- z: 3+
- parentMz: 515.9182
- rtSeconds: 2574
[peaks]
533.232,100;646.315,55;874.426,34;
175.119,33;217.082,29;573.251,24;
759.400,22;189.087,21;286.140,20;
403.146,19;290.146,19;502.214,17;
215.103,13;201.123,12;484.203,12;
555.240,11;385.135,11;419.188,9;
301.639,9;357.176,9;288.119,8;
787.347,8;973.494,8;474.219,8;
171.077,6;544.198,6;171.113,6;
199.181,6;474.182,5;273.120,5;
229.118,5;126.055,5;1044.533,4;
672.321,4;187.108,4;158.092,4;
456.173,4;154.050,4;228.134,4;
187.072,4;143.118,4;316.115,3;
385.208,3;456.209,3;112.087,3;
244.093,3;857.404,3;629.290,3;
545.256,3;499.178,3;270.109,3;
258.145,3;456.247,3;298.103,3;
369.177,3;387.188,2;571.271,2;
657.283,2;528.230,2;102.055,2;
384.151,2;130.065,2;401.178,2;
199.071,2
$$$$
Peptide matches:
* SEADVAVDLINEDR | firm
PTMs: none
Chemical formula: C63H104N18O27
Precursor mass error: +0.6 ppm
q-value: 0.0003
Observed mass: 1544.733 Da
Order not fixed by the main ion series: S1-E2
Ions assigned: y4 (533.232), y5 (646.315), y7 (874.426), y1 (175.119), b2 (217.082), b6 (573.251), y6 (759.400), a2 (189.087), internal-ADV (286.140), b4 (403.146), y2 (290.146), b5 (502.214), internal-DV (215.103), internal-DL-CO (201.123), b5-H2O (484.203), b6-H2O (555.240), b4-H2O (385.135), y3 (419.188), internal-INE (357.176), b3 (288.119), b8 (787.347), y8 (973.494), a5 (474.219), internal-VA (171.113), y2-NH3 (273.120), internal-DL (229.118), y9 (1044.533), b7 (672.321), internal-DV-CO (187.108), y1-NH3 (158.092), internal-IN (228.134), internal-AD (187.072), internal-VA-CO (143.118), internal-EAD (316.115), internal-DVAV (385.208), imm(R-NH3) (112.087), internal-NE (244.093), y7-NH3 (857.404), y5-NH3 (629.290), a6 (545.256), b3-H2O (270.109), internal-DLIN (456.247), internal-EAD-H2O (298.103), imm(E) (102.055), y3-H2O (401.178), b2-H2O (199.071)

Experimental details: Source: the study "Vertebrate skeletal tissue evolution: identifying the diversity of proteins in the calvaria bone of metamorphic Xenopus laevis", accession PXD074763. Species: Xenopus laevis. The sample: material: calvaria bone (frontoparietal); time: stage NF60 (metamorphic tadpole). For digestion, trypsin was used. Run on Q Exactive HF-X, fragmented with HCD.